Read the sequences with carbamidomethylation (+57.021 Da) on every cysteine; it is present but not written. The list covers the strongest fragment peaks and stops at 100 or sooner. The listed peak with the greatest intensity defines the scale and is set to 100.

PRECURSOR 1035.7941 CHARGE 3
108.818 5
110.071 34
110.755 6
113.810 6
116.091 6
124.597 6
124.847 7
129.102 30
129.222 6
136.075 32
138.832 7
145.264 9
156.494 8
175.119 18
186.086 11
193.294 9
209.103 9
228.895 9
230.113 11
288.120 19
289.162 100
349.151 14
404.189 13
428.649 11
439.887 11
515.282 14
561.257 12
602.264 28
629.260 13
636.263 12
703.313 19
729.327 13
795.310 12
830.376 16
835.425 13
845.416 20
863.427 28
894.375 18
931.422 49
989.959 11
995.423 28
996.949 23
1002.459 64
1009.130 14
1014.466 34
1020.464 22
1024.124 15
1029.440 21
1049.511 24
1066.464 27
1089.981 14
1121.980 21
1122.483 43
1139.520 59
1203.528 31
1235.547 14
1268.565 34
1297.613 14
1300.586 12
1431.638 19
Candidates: {"YGQTGEKVWFTGQQYEHATTM[+15.9949]NQDNR": "highly likely, 90%"}
Modified residues: oxidation on M21
Elemental formula: C133H193N39O46S
Calculated monoisotopic mass: 3104.3683 Da
Error: -2.5 ppm
Share of listed intensity explained: 72%
Neutral mass: 3104.360 Da
Stretches of unproven order: Y1-Q3, T4-E6, K7-V8, F10-T11, G12-E16, T20-Q23
Fragment ions:
| m/z | ion |
|---|---|
| 175.119 | y1 |
| 289.162 | y2 |
| 404.189 | y3 |
| 894.375 | y7 |
| 995.423 | y8 |
| 1066.464 | y9 |
| 1203.528 | y10 |
| 602.264 | y10(2+) |
| 1121.980 | y18(2+) |
| 349.151 | b3 |
| 636.263 | b6 |
| 863.427 | b8 |
| 1049.511 | b9 |
| 1297.613 | b11 |
| 1020.464 | b17(2+) |
| 629.260 | y5-NH3 |
| 729.327 | y6-CH4SO |
| 830.376 | y7-CH4SO |
| 931.422 | y8-CH4SO |
| 1002.459 | y9-CH4SO |
| 1139.520 | y10-CH4SO |
| 1268.565 | y11-CH4SO |
| 1089.981 | y18-CH4SO(2+) |
| 845.416 | b8-H2O |
| 1014.466 | precursor-CH4SO(3+) |
| 186.086 | internal GQ |
| 209.103 | internal HA |
| 230.113 | internal QT |
| 288.120 | internal TGE |
| 110.071 | imm(H) |
| 136.075 | imm(Y) |
| 1122.483 | y18(2+) M+1 |

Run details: Origin (species): Prevotella intermedia ATCC 25611 = DSM 20706. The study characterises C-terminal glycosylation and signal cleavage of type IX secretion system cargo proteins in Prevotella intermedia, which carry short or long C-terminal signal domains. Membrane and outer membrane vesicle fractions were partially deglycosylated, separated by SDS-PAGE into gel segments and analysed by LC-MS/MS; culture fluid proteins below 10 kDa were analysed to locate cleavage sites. Conditions of this sample: strain: ATCC 25611; medium: brain-heart infusion and tryptic soy broth with hemin, vitamin K and cysteine; time: 24 h growth. The sample was digested using trypsin. Acquisition instrument: Orbitrap Fusion Lumos.